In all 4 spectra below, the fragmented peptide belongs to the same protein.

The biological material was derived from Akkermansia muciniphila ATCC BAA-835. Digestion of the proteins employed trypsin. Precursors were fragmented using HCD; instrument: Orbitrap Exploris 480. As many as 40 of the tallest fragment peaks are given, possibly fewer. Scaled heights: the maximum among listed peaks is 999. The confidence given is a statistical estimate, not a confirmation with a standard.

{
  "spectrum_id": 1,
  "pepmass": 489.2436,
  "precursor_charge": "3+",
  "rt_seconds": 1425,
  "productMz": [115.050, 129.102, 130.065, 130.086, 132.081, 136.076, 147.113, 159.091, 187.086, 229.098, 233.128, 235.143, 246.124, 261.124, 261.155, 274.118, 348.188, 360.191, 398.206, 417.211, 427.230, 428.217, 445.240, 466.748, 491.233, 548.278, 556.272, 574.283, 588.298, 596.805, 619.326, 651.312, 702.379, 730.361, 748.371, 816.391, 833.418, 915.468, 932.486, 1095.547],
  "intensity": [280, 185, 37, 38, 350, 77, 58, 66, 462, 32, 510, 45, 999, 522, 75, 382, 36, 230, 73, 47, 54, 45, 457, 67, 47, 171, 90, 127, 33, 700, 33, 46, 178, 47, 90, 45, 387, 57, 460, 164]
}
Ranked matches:
1) SWPYVMKEPSNK: firm
Labelled peaks:
y1-H2O	129.102
y1-NH3	130.086
imm(Y)	136.076
y1	147.113
imm(W)	159.091
internal PY-CO	233.128
a2	246.124
internal PY	261.124
y2	261.155
b2	274.118
y3	348.188
internal PYV	360.191
y10^3+	398.206
y7^2+	417.211
y4-H2O	427.230
y4-NH3	428.217
y4	445.240
y8^2+	466.748
internal PYVM	491.233
y9^2+	548.278
y5-H2O	556.272
y5	574.283
y10-NH3^2+	588.298
y10^2+	596.805
internal PYVMK	619.326
y6	702.379
internal PYVMKE	748.371
y7-NH3	816.391
y7	833.418
y8-NH3	915.468
y8	932.486
y9	1095.547

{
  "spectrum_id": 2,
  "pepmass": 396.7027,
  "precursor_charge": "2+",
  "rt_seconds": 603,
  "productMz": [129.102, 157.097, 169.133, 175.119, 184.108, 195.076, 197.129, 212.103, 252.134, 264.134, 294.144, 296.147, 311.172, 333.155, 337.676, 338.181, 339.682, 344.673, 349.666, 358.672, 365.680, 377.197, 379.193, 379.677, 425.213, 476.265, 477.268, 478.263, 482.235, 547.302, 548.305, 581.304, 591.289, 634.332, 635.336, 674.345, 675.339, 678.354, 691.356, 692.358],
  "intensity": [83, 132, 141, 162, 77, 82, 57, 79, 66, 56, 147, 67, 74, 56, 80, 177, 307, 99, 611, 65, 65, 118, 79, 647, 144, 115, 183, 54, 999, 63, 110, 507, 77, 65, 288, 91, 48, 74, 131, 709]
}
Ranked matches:
1) NPVGSYR: firm
Labelled peaks:
y1	175.119
a2	184.108
b2-NH3	195.076
b2	212.103
b3-NH3	294.144
b3	311.172
y2	338.181
y6^2+	339.682
y3	425.213
y4	482.235
y5	581.304
y6	678.354
Looks chimeric with: VGSAVMAR [z=2] - b2 157.097, y3 377.197, y4 476.265, y5 547.302, y6 634.332, y7 691.356

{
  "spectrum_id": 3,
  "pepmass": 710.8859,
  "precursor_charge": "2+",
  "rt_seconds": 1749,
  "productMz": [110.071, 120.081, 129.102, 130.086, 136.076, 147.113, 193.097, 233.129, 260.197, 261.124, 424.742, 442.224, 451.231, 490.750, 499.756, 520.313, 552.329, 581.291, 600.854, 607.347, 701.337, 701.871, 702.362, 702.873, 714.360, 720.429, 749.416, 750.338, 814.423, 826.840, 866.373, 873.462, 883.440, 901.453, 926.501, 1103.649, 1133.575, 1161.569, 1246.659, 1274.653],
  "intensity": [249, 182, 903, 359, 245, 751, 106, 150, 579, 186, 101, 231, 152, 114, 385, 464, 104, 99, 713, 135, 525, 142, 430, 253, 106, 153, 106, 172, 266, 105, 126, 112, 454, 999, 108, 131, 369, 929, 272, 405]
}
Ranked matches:
1) NPARFDISPYLK: firm
Labelled peaks:
imm(F)	120.081
y1-H2O	129.102
y1-NH3	130.086
imm(Y)	136.076
y1	147.113
internal PY-CO	233.129
y2	260.197
internal PY	261.124
b8-H2O^2+	442.224
b8^2+	451.231
b9-H2O^2+	490.750
b9^2+	499.756
y4	520.313
b10^2+	581.291
y5	607.347
b6	701.337
precursor-H2O^2+	701.871
y6	720.429
b7	814.423
a8	873.462
b8-H2O	883.440
b8	901.453
a10	1133.575
b10	1161.569
a11	1246.659
b11	1274.653

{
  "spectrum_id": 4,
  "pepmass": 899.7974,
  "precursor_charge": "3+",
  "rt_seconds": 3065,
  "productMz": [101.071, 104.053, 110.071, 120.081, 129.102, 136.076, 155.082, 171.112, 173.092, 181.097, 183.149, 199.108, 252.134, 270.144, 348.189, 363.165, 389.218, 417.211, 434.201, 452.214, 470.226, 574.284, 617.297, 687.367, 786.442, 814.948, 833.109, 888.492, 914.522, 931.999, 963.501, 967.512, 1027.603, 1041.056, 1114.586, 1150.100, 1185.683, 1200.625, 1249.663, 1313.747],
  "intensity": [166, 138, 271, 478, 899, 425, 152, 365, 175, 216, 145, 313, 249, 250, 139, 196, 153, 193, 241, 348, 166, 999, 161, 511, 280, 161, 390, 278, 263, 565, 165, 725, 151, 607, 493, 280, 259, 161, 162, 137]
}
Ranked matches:
1) EAPTAFFASFSDLQSALKVLPENSK: firm
Labelled peaks:
imm(Q)	101.071
imm(F)	120.081
y1-H2O	129.102
internal PT-CO	171.112
a2	173.092
internal PT-H2O	181.097
internal PT	199.108
a3	270.144
y3	348.189
internal PTAF	417.211
b5-H2O	452.214
b5	470.226
y5	574.284
b6	617.297
y6	687.367
y7	786.442
y15^2+	814.948
y23^3+	833.109
y16^2+	888.492
y8	914.522
y17^2+	931.999
y18^2+	967.512
y9	1027.603
y19^2+	1041.056
y20^2+	1114.586
y21^2+	1150.100
y11	1185.683
y22^2+	1200.625
y12	1313.747

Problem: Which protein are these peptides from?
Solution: beta-galactosidase (Amuc_0824, B2UQC2).

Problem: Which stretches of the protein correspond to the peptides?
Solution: EAPTAFFASFSDLQSALKVLPENSK (51-75), SWPYVMKEPSNK (138-149), NPVGSYR (158-164), NPARFDISPYLK (206-217).

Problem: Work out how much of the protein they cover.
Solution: 56 of 1264 residues covered (4%).